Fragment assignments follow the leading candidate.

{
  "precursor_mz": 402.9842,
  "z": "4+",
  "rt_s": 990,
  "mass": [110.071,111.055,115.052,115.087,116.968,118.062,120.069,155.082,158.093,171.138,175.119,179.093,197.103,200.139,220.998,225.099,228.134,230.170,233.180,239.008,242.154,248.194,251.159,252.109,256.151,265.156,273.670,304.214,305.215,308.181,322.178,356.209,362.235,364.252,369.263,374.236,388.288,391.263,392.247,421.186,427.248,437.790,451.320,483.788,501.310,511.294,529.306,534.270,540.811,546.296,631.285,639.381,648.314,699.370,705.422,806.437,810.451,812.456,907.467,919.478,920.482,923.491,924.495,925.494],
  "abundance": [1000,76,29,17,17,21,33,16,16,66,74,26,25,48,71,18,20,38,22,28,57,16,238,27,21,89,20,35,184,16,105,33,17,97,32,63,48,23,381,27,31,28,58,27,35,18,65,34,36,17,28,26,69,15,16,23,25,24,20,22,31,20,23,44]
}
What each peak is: 451.32 y1 | 304.21 y2++ | 427.25 y4++ | 483.79 y5++ | 540.81 y6++ | 392.25 b1 | 529.31 b2 | 265.16 b2++ | 322.18 b3++ | 705.42 y3-NH3 | 511.29 b2-H2O | 256.15 b2-H2O++ | 364.25 a1 | 501.31 a2 | 200.14 int. NL-CO | 228.13 int. NL | 252.11 int. HN | 110.07 imm H | 305.22 intact tag
Leading candidate: (+304.21)-SHNLMDRK(+304.21) (prob. 99%)
Elemental formula: C56[13C]14H119N17[15N]4O19S | Calculated mass: 1607.9063 Da | Precursor error: +0.9 ppm | Cleavages seen: 6 of 7 | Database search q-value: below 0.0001 | Source protein: Zinc finger CCCH-type antiviral protein 1 (ZC3HAV1, Q7Z2W4) | Location: 190-197 | Species: Homo sapiens | Precursor neutral mass: 1607.908 Da | Order taken from the database: M5-D6

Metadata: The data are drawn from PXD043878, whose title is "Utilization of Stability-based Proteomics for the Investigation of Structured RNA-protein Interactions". Species sampled: Homo sapiens. Experimental condition: strain: LNCaP; material: nuclear lysate. Digestion was done with trypsin. MS instrument: Orbitrap Exploris 480 | fragmentation: HCD.